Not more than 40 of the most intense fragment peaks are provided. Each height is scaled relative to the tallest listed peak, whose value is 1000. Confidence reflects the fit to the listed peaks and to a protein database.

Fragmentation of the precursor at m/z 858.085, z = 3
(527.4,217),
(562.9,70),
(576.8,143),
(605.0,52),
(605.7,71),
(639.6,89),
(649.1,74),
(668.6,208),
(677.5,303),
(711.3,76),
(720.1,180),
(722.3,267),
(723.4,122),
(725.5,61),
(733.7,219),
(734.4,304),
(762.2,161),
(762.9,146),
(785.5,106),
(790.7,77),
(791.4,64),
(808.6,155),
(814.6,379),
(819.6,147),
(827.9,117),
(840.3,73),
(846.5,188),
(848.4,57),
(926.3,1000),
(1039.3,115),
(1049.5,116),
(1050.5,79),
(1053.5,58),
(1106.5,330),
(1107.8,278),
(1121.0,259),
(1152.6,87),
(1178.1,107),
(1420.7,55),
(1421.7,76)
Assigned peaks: b8^2 527.4 | b9^2 576.8 | b11^2 649.1 | b12^2 677.5 | y15^2 711.3 | y6 722.3 | y6 iso1 723.4 | b13^2 733.7 | b14^2 762.2 | b22^3 785.5 | b15^2 790.7 | b23^3 814.6 | b16^2 819.6 | b17^2 848.4 | b18^2 926.3 | b20^2 1039.3 | y10 1049.5 | y10 iso1 1050.5 | b8 1053.5 | y11 1106.5 | b21^2 1121.0 | b9 1152.6 | y15 1420.7
Potential peptides:
1. (tmt)-HTPMDNAGVGSGIGGGGRPEYNSI (high, 99%)
Molecular formula: C105[13C]4H171N32[15N]O37S
Monoisotopic mass: 2571.2339 Da
Explained intensity: 66%
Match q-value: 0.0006
Source protein: RRM domain-containing protein (PAPYR_10879, A0ABQ8U8U7)
Protein positions: 767-790
Taxon: Paratrimastix pyriformis
Measured neutral mass: 2571.233 Da

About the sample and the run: The origin of the sample is Paratrimastix pyriformis. For digestion, trypsin was used. For these measurements the instrument was Orbitrap Fusion and fragmentation was done by CID. Fragments were measured at unit resolution, so match them within 0.5 m/z.